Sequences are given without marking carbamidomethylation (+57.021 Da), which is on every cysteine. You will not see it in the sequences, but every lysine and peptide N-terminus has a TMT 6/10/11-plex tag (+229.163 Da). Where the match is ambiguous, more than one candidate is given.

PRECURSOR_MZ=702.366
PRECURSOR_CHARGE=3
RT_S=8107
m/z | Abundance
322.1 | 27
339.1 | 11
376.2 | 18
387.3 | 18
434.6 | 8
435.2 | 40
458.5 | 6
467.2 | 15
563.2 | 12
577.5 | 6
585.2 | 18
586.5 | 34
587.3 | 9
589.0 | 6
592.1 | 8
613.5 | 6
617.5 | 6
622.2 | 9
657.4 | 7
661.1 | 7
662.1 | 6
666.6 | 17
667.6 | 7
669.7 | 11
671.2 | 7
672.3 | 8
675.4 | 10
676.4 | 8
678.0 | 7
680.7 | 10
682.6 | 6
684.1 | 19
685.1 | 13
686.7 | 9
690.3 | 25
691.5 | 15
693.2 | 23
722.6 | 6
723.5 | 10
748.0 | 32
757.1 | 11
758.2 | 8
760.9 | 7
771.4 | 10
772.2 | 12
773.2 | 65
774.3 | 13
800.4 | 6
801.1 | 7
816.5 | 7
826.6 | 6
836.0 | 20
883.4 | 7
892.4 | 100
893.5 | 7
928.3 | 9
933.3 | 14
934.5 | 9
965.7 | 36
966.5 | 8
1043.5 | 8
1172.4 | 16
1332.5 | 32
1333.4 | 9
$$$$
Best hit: EIILDDDECPLQIFR
Match probability: 99%
PTMs: only the fixed ones | Explained intensity: 56% | Bond coverage: 9 of 14 | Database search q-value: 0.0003 | Protein match: Afadin (AFDN, P55196) | Location: 316-330 | Organism: Homo sapiens | Observed mass: 2104.076 Da | Order not shown by the fragments: E1-I3, L4-D6, P10-L11
Fragment annotation: {"322.1": "y2", "435.2": "y3", "563.2": "y4", "773.2": "y6", "387.3": "y6^2+", "933.3": "y7", "467.2": "y7^2+", "589.0": "y9^2+", "760.9": "y12^2+", "585.2": "b3", "928.3": "b6", "1043.5": "b7", "1172.4": "b8", "586.5": "b8^2+", "1332.5": "b9", "666.6": "b9^2+", "772.2": "b11^2+", "836.0": "b12^2+", "892.4": "b13^2+", "965.7": "b14^2+", "883.4": "b13-H2O^2+", "774.3": "y6 iso1", "1333.4": "b9 iso1"}

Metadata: Sample organism: Homo sapiens. The protease here was trypsin. The peptide ions were fragmented by CID. Expect fragment mass errors of up to 0.5 m/z.